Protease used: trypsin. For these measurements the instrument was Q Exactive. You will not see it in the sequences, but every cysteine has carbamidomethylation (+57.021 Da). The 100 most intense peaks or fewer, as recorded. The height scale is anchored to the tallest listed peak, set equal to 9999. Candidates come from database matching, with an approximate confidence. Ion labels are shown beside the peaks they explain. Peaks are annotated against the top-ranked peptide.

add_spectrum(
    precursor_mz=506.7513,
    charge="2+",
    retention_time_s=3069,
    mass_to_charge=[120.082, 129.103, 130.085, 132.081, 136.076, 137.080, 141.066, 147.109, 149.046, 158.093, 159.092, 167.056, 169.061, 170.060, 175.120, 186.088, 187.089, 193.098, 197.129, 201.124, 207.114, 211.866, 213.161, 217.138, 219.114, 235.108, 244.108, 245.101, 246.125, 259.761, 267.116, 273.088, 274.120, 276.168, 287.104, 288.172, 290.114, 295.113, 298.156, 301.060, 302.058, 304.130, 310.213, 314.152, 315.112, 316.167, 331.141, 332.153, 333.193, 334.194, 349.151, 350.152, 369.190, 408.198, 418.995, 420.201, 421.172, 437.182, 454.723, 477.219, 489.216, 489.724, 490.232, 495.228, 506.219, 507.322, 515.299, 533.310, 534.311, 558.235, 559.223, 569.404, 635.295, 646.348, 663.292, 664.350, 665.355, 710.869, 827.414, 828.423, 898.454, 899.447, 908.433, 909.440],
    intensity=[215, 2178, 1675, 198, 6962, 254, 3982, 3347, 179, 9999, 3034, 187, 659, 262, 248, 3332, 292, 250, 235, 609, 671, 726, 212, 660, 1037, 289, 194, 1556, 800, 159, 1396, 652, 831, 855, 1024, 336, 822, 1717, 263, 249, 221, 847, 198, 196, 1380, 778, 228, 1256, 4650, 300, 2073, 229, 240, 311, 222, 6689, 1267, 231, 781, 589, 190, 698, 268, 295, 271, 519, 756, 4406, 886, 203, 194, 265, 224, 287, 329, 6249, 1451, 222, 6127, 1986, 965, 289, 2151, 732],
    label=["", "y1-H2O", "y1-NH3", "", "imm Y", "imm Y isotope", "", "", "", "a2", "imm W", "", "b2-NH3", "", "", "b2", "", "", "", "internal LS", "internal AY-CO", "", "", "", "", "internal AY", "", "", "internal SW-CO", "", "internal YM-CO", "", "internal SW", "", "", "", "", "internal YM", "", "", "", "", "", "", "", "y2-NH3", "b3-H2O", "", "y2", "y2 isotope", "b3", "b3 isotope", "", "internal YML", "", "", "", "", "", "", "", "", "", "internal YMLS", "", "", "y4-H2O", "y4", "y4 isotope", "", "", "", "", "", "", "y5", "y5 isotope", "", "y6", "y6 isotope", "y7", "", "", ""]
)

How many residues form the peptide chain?
Residues: 8.

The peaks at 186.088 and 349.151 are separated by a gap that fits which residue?
The difference is 163.063, which corresponds to tyrosine (Y), residue mass 163.063.

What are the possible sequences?
NAYMLSWK
Confidence: confident, 99%

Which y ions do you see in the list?
y2, y4, y5, y6 and y7.

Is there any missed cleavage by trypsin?
No, none.